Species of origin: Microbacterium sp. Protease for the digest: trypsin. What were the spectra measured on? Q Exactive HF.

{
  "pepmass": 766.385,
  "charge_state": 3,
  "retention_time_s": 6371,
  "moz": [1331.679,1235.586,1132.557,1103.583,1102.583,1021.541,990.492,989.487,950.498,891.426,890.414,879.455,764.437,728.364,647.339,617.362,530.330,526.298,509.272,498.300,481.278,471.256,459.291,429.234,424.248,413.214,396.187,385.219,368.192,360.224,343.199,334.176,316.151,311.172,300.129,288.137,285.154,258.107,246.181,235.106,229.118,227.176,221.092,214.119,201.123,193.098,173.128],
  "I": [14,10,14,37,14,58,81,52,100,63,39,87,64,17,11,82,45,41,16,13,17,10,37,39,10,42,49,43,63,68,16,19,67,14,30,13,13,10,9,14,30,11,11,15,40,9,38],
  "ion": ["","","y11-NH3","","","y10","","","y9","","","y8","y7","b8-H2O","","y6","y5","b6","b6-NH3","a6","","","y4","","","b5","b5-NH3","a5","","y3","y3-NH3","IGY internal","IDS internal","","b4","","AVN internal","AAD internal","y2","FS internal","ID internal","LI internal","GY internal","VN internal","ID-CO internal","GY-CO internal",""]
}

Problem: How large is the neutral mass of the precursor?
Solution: Using (m/z − 1.00728) × 3, the mass is 2296.133 Da.

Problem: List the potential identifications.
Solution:
1) GGQGLIGYIDSSQAADFSAVNVK, 99%

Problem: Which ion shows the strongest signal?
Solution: That's y9 at m/z 950.498, in other words the last 9 residues (ADFSAVNVK), charge 1+.

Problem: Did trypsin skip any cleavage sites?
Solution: The peptide contains none.

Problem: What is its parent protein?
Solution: Phosphate ABC transporter substrate-binding protein PstS (pstS, A0ACD4B4D9, Microbacterium maritypicum), residues 237 to 259.